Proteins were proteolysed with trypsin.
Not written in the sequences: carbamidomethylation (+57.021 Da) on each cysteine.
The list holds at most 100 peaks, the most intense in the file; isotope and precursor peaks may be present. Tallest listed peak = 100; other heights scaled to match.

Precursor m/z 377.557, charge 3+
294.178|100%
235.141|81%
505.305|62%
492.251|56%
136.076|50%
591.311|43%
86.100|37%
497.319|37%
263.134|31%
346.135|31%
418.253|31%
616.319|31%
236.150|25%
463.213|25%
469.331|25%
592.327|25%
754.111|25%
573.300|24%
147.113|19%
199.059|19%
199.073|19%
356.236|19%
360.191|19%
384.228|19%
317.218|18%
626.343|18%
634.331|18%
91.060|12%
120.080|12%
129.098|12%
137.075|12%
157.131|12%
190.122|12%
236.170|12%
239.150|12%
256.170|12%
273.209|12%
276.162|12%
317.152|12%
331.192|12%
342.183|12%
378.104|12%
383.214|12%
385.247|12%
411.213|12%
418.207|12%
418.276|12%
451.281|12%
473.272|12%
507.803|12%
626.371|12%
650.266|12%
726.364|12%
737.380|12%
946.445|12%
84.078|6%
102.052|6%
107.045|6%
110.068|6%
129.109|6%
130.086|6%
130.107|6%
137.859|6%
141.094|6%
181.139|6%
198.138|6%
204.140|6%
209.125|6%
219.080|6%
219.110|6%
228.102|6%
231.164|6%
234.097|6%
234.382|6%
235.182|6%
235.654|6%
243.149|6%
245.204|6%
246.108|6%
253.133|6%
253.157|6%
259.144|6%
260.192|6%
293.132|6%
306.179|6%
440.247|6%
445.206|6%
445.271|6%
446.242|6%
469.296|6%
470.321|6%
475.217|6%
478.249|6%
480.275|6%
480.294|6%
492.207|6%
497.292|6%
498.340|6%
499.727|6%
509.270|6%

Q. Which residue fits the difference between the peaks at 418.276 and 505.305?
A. Gap 87.029: serine (S), residue mass 87.032.

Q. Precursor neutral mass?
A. 1129.649 Da; that is (m/z − 1.00728) times 3.

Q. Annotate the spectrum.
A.
ion	m/z
y1	147.113
y2	260.192
y4	418.276
y5	505.305
y5 2+	253.157
y6	634.331
b2	256.170
b3	384.228
b4	497.319
b5	626.371
y1-NH3	130.086
y6-H2O	616.319
y9-NH3 2+	507.803
b2-NH3	239.150
b2-NH3 2+	120.080
b4-NH3	480.294
a3	356.236
a4	469.331
K-NH3 immonium	84.078
E immonium	102.052

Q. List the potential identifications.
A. VRQIESSAIK [0.99]